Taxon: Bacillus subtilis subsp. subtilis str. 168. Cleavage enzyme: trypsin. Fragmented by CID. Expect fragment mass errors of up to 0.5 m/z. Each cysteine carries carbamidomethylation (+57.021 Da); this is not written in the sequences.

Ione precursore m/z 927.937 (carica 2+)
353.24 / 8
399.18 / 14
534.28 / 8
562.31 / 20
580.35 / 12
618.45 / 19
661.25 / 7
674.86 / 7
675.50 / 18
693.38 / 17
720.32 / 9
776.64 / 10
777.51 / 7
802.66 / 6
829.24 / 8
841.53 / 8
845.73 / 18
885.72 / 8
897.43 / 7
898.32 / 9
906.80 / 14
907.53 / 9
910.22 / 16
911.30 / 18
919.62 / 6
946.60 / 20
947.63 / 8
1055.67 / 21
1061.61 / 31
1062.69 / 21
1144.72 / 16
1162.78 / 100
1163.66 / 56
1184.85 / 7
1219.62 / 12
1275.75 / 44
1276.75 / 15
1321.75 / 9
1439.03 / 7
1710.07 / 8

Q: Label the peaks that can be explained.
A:
618.45	y6
845.73	y8 +NI
946.60	y9 +T
1061.61	y10 +D
1162.78	y11 +T
1275.75	y12 +I
720.32	y13²⁺ +Y
580.35	b5
693.38	b6 +I
1144.72	y11-H2O
399.18	b4-H2O
562.31	b5-H2O
675.50	b6-H2O
1219.62	b11-H2O
947.63	y9 13C
1062.69	y10 13C
1163.66	y11 13C
1276.75	y12 13C

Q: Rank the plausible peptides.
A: ETADYITDTNIEDGVAK [confident, 99%]

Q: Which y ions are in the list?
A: y6, y8, y9, y10, y11, y12 and y13.